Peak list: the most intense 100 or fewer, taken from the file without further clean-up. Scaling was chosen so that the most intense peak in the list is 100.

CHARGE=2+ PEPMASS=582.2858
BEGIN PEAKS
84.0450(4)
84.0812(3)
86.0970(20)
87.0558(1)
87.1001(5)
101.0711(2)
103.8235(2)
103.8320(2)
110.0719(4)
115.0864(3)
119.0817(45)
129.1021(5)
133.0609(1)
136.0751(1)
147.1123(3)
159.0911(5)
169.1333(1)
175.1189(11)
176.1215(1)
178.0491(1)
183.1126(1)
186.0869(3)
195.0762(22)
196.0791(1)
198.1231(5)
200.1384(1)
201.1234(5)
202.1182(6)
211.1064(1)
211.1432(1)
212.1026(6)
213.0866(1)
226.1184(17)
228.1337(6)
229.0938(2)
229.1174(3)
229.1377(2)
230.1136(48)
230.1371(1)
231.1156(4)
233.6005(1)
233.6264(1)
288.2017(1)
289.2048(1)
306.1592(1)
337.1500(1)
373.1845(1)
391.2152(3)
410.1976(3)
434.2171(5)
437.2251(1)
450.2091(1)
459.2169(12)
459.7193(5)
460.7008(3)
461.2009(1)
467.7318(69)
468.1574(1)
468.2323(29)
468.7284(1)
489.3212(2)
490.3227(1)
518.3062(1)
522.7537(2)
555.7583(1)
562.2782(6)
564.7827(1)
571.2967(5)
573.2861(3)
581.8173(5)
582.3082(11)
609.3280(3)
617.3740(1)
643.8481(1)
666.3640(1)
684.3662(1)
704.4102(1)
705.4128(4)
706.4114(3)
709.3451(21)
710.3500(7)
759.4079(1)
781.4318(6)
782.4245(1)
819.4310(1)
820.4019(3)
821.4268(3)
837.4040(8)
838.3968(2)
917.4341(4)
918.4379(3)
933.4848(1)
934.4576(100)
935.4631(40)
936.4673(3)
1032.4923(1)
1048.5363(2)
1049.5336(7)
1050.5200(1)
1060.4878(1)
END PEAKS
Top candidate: TQPQFQQMR, 99%
PTMs: none
Chemical formula: C49H78N16O15S
Calculated monoisotopic mass: 1162.5553 Da
Share of listed intensity explained: 62%
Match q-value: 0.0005
Protein match: UV excision repair protein RAD23 (PSYICH_LOCUS12371, A0A9P0D8S6)
Location: 217-225
Organism: Psylliodes chrysocephalus
Order taken from the database: T1-Q2
Marked peaks: 934.4576 -> y7, 467.7318 -> y7^2+, 230.1136 -> b2, 935.4631 -> y7 isotope, 468.2323 -> y7^2+ isotope, 709.3451 -> y5, 226.1184 -> int QP, 459.2169 -> y7-NH3^2+, 175.1189 -> y1, 837.4040 -> y6, 710.3500 -> y5 isotope, 212.1026 -> b2-H2O, 202.1182 -> a2, 562.2782 -> y4, 459.7193 -> y7-NH3^2+ isotope, 434.2171 -> y3, 198.1231 -> int QP-CO, 917.4341 -> y7-NH3, 84.0450 -> immonium Q-NH3, 231.1156 -> b2 isotope, 936.4673 -> y7 2nd isotope, 918.4379 -> y7-NH3 isotope, 101.0711 -> immonium Q, 306.1592 -> y2, 176.1215 -> y1 isotope, 373.1845 -> int PQF, 213.0866 -> b2-NH3

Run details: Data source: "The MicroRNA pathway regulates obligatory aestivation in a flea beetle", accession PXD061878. The biological material was derived from Psylliodes chrysocephalus. Proteolysis: trypsin. Instrument: Q Exactive, HCD.